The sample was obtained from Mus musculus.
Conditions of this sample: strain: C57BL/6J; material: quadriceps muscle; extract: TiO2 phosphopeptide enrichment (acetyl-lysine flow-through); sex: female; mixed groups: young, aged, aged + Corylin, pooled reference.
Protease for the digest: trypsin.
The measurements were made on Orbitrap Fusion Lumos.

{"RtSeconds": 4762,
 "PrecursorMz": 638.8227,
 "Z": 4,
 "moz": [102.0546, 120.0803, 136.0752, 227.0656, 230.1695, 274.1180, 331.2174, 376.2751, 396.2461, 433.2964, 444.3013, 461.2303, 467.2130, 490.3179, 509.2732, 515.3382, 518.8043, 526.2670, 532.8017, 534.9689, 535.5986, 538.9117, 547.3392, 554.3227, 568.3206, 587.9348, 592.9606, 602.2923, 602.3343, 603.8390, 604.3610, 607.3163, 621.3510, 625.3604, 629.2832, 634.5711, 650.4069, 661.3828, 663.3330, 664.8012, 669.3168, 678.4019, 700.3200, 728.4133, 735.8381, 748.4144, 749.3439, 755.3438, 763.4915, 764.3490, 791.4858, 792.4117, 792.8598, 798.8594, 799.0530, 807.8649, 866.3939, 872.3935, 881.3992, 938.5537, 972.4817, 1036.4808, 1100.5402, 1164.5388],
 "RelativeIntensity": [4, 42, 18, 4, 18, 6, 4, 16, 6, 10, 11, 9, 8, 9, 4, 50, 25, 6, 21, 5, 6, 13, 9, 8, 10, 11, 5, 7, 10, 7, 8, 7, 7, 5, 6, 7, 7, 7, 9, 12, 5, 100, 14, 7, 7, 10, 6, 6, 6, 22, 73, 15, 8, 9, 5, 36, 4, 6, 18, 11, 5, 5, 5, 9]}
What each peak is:
y1 376.28
y2 433.30
y3 490.32
y4 547.34
y5 604.36
y6 661.38
y7 748.41
y12²⁺ 629.28
y13²⁺ 664.80
y14²⁺ 700.32
y15²⁺ 735.84
y16²⁺ 764.35
y17²⁺ 807.86
y18²⁺ 881.40
b1 331.22
b2 444.30
b3 515.34
b4 678.40
b5 791.49
b6 938.55
y16-H2O²⁺ 755.34
y17-H2O²⁺ 798.86
y18-H2O²⁺ 872.39
a4 650.41
a5 763.49
parent-NH3⁴⁺ 634.57
Imm-E 102.05
Imm-F 120.08
Imm-Y 136.08
cleaved tag 230.17
Potential peptides:
* [TMT6plex]-TLAYLFSGAAAAAEAESGGGGGK[TMT6plex] plus a calcium ion in place of two protons (+37.947 Da), site not determined (90%)